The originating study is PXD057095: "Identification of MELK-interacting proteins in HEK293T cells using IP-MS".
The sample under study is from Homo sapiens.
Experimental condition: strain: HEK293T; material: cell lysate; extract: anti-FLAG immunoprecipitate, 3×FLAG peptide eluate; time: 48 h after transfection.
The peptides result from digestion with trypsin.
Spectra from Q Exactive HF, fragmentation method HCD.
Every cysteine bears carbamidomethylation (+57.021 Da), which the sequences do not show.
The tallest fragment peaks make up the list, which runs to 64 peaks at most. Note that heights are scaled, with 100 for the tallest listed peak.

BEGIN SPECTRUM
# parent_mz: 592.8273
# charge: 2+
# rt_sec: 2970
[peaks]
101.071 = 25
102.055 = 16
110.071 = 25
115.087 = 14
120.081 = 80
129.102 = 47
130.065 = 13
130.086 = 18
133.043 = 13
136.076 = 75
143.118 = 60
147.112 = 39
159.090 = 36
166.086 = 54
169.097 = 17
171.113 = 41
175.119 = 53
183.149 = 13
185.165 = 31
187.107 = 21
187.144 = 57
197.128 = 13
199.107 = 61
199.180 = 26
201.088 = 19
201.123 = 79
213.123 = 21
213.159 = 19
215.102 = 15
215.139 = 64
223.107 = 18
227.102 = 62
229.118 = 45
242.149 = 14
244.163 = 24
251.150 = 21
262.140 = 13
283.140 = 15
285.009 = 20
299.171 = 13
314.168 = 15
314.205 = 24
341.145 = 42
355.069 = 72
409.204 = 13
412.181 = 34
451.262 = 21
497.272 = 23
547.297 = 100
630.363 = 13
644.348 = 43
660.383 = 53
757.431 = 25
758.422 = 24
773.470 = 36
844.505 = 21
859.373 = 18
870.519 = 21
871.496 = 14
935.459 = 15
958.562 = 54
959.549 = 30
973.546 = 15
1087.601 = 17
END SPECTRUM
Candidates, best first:
1. PENALLPAGFR, 0.99
Modifications: none | Chemical formula: C54H85N15O15 | Calculated mass: 1183.6350 Da | Precursor mass error: +4.3 ppm | Share of listed intensity explained: 29% | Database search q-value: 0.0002 | Protein's organism: Homo sapiens | Measured neutral mass: 1183.640 Da
Assigned peaks: Imm-E 102.055 | Imm-F 120.081 | y1 175.119 | a2 199.107 | b2 227.102 | internal NAL 299.171 | b3 341.145 | b4 412.181 | y5 547.297 | y6 660.383 | y7 773.470 | y8 844.505 | y10 1087.601